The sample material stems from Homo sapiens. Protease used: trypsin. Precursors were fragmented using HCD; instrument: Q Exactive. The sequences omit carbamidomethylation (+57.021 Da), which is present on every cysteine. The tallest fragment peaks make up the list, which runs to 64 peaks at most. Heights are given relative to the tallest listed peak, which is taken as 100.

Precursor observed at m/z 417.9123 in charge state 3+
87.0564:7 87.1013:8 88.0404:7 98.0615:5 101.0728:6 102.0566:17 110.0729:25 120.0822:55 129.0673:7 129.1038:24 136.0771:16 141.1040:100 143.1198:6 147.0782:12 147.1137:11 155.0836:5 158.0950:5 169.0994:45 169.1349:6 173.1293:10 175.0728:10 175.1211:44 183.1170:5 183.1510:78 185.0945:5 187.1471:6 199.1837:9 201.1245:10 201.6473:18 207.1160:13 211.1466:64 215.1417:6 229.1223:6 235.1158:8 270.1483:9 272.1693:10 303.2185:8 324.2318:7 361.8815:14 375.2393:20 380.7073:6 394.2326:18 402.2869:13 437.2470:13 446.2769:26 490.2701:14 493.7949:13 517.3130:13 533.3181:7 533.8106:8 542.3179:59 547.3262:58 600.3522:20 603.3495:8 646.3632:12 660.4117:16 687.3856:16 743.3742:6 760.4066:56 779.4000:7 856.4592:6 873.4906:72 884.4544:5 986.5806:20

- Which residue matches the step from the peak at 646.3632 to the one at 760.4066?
  The observed gap, 114.0434, agrees with the residue mass of asparagine (N), 114.0429.

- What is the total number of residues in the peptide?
  A total of 11 residues.

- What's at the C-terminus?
  R (arginine).

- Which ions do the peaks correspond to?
  175.1211 y(1) +R, 303.2185 y(2) +K, 402.2869 y(3) +V, 201.6473 y(3)++, 517.3130 y(4) +D, 646.3632 y(5) +E, 760.4066 y(6) +N, 380.7073 y(6)++, 873.4906 y(7) +I, 437.2470 y(7)++, 986.5806 y(8) +L, 493.7949 y(8)++, 542.3179 y(9)++ +P, 361.8815 y(9)+++, 394.2326 y(10)+++ +P, 169.0994 b(2) +AP, 158.0950 y(1)-NH3, 743.3742 y(6)-NH3, 856.4592 y(7)-NH3, 533.3181 y(9)-H2O++, 533.8106 y(9)-NH3++, 141.1040 a(2), 183.1510 int PL-CO, 211.1466 int PL, 324.2318 int PLI, 87.0564 imm. N, 88.0404 imm. D, 102.0566 imm. E

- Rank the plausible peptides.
  APPLINEDVKR 0.99